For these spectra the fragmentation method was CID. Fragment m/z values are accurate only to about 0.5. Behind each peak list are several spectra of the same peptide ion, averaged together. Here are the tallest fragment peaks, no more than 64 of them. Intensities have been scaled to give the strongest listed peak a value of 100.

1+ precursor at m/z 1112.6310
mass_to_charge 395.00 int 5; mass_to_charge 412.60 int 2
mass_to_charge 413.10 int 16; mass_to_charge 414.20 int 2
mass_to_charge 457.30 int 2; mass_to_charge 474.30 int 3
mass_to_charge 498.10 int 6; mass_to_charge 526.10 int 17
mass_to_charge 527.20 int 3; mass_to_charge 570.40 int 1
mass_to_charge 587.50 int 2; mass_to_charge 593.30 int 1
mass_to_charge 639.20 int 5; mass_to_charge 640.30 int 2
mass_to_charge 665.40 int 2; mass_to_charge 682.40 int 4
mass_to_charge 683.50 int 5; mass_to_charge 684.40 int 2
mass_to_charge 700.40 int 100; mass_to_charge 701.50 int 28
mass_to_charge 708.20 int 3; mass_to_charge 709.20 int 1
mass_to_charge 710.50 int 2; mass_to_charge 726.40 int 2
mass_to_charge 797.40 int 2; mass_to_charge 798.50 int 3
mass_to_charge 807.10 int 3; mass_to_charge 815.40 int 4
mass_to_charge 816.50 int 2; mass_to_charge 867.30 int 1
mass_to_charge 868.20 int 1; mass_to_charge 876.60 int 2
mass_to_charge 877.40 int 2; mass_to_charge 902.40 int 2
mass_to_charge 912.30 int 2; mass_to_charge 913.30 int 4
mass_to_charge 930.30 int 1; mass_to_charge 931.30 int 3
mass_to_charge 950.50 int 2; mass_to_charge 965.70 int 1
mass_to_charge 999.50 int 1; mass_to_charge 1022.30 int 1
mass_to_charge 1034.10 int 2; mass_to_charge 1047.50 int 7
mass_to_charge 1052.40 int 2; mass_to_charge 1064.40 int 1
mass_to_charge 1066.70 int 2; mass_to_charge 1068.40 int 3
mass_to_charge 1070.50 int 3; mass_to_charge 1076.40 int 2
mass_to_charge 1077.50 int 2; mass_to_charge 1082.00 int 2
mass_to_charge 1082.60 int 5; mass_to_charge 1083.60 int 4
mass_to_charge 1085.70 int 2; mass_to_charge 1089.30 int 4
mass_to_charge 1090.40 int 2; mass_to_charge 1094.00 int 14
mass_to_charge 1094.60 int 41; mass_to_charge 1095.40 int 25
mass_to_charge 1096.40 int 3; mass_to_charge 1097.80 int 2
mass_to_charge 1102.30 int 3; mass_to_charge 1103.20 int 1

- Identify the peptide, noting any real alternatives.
  Q(pyro)VSDLISVLR
Estimated probability: 99%

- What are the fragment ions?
  700.40: y6, 1094.60: precursor-H2O, 701.50: y6 13C, 526.10: b5, 413.10: b4, 815.40: y7, 527.20: b5 13C, 414.20: b4 13C, 816.50: y7 13C

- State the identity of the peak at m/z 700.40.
  The signal at m/z 700.40 is annotated y6: the last 6 residues (LISVLR), charge 1+.